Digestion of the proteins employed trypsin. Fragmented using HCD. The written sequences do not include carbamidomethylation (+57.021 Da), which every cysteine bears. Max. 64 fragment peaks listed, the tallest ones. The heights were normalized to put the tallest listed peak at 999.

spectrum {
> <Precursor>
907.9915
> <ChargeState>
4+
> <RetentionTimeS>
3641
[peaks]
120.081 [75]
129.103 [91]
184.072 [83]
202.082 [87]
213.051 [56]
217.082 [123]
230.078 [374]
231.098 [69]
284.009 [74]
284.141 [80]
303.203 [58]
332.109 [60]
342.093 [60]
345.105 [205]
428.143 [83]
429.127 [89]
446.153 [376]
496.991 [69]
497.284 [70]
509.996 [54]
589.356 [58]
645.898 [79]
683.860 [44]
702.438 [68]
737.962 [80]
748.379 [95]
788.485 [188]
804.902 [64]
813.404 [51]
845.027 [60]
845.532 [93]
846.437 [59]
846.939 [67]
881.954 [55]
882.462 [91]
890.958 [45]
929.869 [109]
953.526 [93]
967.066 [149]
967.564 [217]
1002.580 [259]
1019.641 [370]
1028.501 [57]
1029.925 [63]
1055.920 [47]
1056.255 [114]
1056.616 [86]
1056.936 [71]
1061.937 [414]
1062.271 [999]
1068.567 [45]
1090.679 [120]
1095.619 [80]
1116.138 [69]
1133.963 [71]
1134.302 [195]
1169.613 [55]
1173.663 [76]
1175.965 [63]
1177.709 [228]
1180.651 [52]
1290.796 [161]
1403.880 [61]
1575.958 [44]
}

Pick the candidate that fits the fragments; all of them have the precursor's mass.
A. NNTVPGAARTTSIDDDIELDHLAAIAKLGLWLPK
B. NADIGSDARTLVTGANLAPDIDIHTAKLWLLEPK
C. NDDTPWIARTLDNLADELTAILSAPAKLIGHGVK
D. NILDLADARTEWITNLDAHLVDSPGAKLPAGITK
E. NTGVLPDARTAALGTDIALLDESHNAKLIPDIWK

C = NDDTPWIARTLDNLADELTAILSAPAKLIGHGVK. b and y ions with a match: 2 for A, 0 for B, 27 for C, 1 for D and 0 for E.

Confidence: 0.99
Peak assignments:
- y1-H2O, 129.103
- a2, 202.082
- b2-NH3, 213.051
- DT internal, 217.082
- b2, 230.078
- PW internal, 284.141
- y3, 303.203
- DDT internal, 332.109
- b3, 345.105
- b4-H2O, 428.143
- b4-NH3, 429.127
- b4, 446.153
- y5, 497.284
- y12(2+), 589.356
- y13(2+), 645.898
- y14(2+), 702.438
- y15(2+), 737.962
- y16(2+), 788.485
- b14(2+), 813.404
- y17(2+), 845.027
- y17(2+) iso1, 845.532
- y27(3+), 929.869
- y19(2+), 967.066
- y28(3+), 967.564
- y20(2+), 1002.580
- y10, 1019.641
- y30(3+), 1061.937
- y30(3+) iso1, 1062.271
- y11, 1090.679
- y31(3+), 1095.619
- y22(2+), 1116.138
- y32(3+), 1133.963
- y32(3+) iso1, 1134.302
- y23(2+), 1173.663
- y12, 1177.709
- y13, 1290.796
- y14, 1403.880
- y16, 1575.958